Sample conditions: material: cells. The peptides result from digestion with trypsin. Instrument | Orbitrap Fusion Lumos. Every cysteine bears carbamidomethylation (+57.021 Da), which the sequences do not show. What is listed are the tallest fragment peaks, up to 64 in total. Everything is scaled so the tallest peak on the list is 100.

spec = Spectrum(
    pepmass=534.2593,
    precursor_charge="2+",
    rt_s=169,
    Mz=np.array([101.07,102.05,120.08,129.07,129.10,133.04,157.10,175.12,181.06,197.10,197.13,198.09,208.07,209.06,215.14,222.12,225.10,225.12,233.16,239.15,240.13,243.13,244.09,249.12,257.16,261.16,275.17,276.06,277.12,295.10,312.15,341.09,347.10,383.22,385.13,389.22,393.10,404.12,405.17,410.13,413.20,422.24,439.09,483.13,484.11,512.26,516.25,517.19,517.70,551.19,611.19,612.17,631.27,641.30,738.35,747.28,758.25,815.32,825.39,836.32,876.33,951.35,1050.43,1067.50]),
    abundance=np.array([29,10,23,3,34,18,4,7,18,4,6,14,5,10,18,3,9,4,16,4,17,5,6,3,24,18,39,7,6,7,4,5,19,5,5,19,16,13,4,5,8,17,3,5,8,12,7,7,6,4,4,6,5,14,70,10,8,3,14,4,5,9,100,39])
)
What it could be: {"ELSPEEAHR": "firm, 99%"}
Modified residues: none | Chemical formula: C44H70N14O17 | Precursor error: -0.3 ppm | Share of listed intensity explained: 25% | Bond coverage: 6 of 8 | Neutral mass: 1066.504 Da | Order taken from the database: E1-L2, A7-H8
Fragment annotation:
y1 +R: 175.12
y3 +AH: 383.22
y4 +E: 512.26
y5 +E: 641.30
y6 +P: 738.35
y7 +S: 825.39
y7^2: 413.20
b2 +EL: 243.13
b2-H2O: 225.12
b3-H2O: 312.15
a1: 102.05
a2: 215.14
precursor: 1067.50